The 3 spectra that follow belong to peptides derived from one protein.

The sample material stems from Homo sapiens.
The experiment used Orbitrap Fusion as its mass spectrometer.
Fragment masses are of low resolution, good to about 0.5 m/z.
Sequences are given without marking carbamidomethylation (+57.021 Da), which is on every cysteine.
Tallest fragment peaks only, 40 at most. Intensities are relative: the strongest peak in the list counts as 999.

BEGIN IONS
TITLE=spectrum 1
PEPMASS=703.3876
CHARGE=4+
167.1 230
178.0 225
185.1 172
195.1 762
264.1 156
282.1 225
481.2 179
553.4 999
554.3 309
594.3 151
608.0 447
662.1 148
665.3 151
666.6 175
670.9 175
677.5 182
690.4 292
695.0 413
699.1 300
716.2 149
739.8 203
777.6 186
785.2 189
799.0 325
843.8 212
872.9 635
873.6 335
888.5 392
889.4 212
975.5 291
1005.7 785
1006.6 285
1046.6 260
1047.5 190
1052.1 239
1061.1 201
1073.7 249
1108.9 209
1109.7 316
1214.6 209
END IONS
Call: GHSAQIAK[Label:13C(6)15N(2)]PIR[Label:13C(6)15N(4)]PGQHPAASPTHPSAIR[Label:13C(6)15N(4)]
ID confidence: near certain
Matched peaks:
a2 or y1-H2O 167.1
y1 185.1
b2 195.1
b3-H2O 264.1
b3 282.1
b5 481.2
y5 553.4
y5 iso1 554.3
b6 594.3
y12 2+ 608.0
b7 665.3
b13 2+ 666.6
y19 3+ 670.9
y6 690.4
precursor-H2O 4+ 699.1
y20 3+ 716.2
y22 3+ 777.6
b15 2+ 799.0
y24 3+ 843.8
y25 3+ 872.9
y8 888.5
y8 iso1 889.4
y9 975.5
y19 2+ 1005.7
y10 1046.6
y10 iso1 1047.5
b21-H2O 2+ 1052.1
b21 2+ 1061.1
y20 2+ 1073.7
y12 1214.6

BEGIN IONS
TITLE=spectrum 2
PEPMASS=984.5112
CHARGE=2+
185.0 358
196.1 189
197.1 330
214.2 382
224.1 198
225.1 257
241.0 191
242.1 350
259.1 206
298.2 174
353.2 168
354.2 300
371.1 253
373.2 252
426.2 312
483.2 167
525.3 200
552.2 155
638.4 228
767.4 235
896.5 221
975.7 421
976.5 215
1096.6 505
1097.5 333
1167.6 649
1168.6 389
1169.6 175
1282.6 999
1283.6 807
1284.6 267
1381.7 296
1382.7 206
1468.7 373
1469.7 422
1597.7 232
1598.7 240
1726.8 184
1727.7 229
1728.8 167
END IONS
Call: QLEESVDALSEELVQLR[Label:13C(6)15N(4)]
ID confidence: near certain
Matched peaks:
y1 185.0
a2 214.2
b2-H2O 224.1
b2-NH3 225.1
b2 242.1
y2 298.2
b3-H2O 353.2
b3-NH3 354.2
b3 371.1
y3 426.2
b4-NH3 or y8-H2O 2+ 483.2
y4 525.3
y5 638.4
y6 767.4
y7 896.5
precursor-H2O 2+ 975.7
y9 1096.6
y9 iso1 1097.5
y10 1167.6
y10 iso1 1168.6
y11 1282.6
y11 iso1 1283.6
y12 1381.7
y12 iso1 1382.7
y13 1468.7
y13 iso1 1469.7
y14 1597.7
y14 iso1 1598.7
y15 1726.8
y15 iso1 1727.7

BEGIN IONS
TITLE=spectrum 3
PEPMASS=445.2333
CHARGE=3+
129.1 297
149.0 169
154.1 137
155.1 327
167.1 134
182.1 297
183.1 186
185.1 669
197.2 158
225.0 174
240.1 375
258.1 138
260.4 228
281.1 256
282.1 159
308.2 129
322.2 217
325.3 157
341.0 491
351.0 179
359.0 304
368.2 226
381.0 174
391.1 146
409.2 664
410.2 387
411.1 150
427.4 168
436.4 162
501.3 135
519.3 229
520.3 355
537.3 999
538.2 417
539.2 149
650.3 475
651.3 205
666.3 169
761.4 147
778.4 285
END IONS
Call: QAVEQQIQSHR[Label:13C(6)15N(4)]
ID confidence: near certain
Matched peaks:
y1-H2O 167.1
b2-H2O 182.1
y1 185.1
b3-H2O 281.1
y2 322.2
y3-H2O 391.1
y3 409.2
y4-H2O 519.3
y4-NH3 520.3
y4 537.3
y4 iso1 538.2
y5 650.3
y5 iso1 651.3
b6-H2O 666.3
y6-NH3 761.4
y6 778.4

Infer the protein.
Kinesin-1 heavy chain (KIF5B, P33176).

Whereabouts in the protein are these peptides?
QLEESVDALSEELVQLR (659-675), QAVEQQIQSHR (699-709), GHSAQIAKPIRPGQHPAASPTHPSAIR (915-941).

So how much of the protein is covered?
A total of 55 of 963 residues (6%).